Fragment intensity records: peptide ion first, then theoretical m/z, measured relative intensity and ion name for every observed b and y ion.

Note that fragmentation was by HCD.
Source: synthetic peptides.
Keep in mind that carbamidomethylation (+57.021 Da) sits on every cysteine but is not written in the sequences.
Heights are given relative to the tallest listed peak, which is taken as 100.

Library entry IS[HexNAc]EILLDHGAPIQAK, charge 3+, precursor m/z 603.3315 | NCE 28
147.113 = 16% (y1+) / 218.150 = 37% (y2+) / 346.208 = 26% (y3+) / 411.235 = 5% (y8++) / 459.293 = 2% (y4+) / 468.749 = 3% (y9++) / 525.291 = 15% (y10++) / 556.345 = 97% (y5+) /
581.833 = 30% (y11++) / 627.382 = 11% (y6+) / 638.375 = 35% (y12++) / 684.404 = 46% (y7+) / 702.896 = 44% (y13++) / 821.463 = 44% (y8+) / 936.490 = 57% (y9+) / 1049.574 = 100% (y10+) /
1162.658 = 32% (y11+) / 1275.742 = 5% (y12+) / 1404.785 = 2% (y13+)

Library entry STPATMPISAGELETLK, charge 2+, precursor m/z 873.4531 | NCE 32
147.113 = 3% (y1+) / 189.087 = 3% (b2+) / 260.197 = 2% (y2+) / 286.140 = 1% (b3+) / 357.177 = 3% (b4+) / 361.245 = 5% (y3+) / 458.225 = 5% (b5+) / 490.287 = 4% (y4+) /
579.324 = 7% (y11++) / 589.265 = 2% (b6+) / 603.371 = 6% (y5+) / 644.844 = 3% (y12++) / 732.414 = 2% (y6+) / 779.413 = 10% (y15++) / 789.435 = 8% (y7+) / 860.472 = 7% (y8+) /
947.504 = 18% (y9+) / 1060.589 = 5% (y10+) / 1157.641 = 100% (y11+) / 1288.682 = 15% (y12+) / 1389.729 = 9% (y13+) / 1460.766 = 3% (y14+) / 1557.819 = 3% (y15+)

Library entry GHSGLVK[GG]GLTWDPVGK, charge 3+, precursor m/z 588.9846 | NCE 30
147.113 = 8% (y1+) / 195.088 = 50% (b2+) / 204.134 = 34% (y2+) / 258.145 = 5% (y5++) / 282.120 = 11% (b3+) / 303.203 = 3% (y3+) / 339.141 = 5% (b4+) / 397.219 = 16% (b7++) /
400.255 = 100% (y4+) / 401.708 = 7% (y7++) / 425.730 = 5% (b8++) / 452.225 = 35% (b5+) / 482.272 = 9% (b9++) / 515.282 = 31% (y5+) / 532.796 = 6% (b10++) / 551.294 = 80% (b6+) /
607.830 = 20% (y10++) / 657.364 = 7% (y11++) / 683.349 = 11% (b12++) / 701.362 = 54% (y6+) / 742.417 = 5% (y13++) / 781.410 = 5% (b14++) / 785.933 = 14% (y14++) / 793.432 = 12% (b7+) /
802.409 = 94% (y7+) / 850.453 = 13% (b8+) / 915.493 = 21% (y8+) / 963.537 = 7% (b9+) / 972.515 = 77% (y9+) / 1064.585 = 3% (b10+) / 1214.653 = 4% (y10+)

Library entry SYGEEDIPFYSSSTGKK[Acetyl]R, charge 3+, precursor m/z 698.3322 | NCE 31
175.119 = 3% (y1+) / 251.103 = 15% (b2+) / 308.124 = 7% (b3+) / 403.230 = 1% (y7++) / 437.167 = 1% (b4+) / 446.746 = 3% (y8++) / 528.278 = 7% (y9++) / 530.341 = 4% (y4+) /
601.812 = 7% (y10++) / 631.389 = 4% (y5+) / 650.338 = 100% (y11++) / 706.880 = 12% (y12++) / 718.421 = 6% (y6+) / 764.394 = 6% (y13++) / 805.453 = 10% (y7+) / 828.915 = 6% (y14++) /
892.485 = 23% (y8+) / 921.947 = 21% (y16++) / 1055.548 = 18% (y9+) / 1202.616 = 10% (y10+) / 1299.669 = 58% (y11+)

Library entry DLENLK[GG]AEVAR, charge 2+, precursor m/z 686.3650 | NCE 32
175.119 = 14% (y1+) / 229.118 = 42% (b2+) / 246.156 = 15% (y2+) / 345.224 = 21% (y3+) / 358.161 = 16% (b3+) / 394.225 = 4% (y6++) / 450.767 = 11% (y7++) / 472.204 = 20% (b4+) /
474.267 = 27% (y4+) / 507.788 = 10% (y8++) / 545.304 = 100% (y5+) / 572.309 = 6% (y9++) / 585.288 = 13% (b5+) / 787.442 = 92% (y6+) / 827.426 = 4% (b6+) / 900.526 = 43% (y7+) /
1014.569 = 59% (y8+) / 1126.574 = 11% (b9+) / 1143.612 = 26% (y9+)